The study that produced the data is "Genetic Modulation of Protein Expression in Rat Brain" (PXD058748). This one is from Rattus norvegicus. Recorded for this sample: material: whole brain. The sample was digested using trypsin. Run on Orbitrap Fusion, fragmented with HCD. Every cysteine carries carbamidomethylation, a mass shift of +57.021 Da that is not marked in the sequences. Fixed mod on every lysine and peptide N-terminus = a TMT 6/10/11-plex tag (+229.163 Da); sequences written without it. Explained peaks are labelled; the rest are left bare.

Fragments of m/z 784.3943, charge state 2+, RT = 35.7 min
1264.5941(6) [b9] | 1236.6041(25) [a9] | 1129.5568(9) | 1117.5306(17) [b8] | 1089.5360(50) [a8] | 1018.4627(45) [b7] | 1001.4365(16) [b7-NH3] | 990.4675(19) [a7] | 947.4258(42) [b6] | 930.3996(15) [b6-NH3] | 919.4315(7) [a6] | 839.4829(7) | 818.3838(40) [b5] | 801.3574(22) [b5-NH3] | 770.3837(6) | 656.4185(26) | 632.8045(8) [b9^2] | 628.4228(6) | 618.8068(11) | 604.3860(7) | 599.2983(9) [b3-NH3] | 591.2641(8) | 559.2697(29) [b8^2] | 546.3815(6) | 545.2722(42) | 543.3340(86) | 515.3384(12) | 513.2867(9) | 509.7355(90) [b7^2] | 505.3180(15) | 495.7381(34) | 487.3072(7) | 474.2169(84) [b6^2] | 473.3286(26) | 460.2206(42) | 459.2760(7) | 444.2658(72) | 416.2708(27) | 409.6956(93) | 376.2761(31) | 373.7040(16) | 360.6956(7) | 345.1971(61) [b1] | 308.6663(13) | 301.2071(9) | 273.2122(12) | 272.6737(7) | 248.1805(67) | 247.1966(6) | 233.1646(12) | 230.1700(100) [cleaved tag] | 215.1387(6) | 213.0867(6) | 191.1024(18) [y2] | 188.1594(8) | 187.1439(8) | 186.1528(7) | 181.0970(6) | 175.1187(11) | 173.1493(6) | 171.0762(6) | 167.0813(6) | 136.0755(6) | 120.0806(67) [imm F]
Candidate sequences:
#1 DRDSDEAVFLTA (secure)
Formula: C64[13C]4H107N16[15N]O25 | Source protein: Myotubularin related protein 7 (Mtmr7, A0A8I6GGY0) | Location: 673-684 | Precursor neutral mass: 1566.774 Da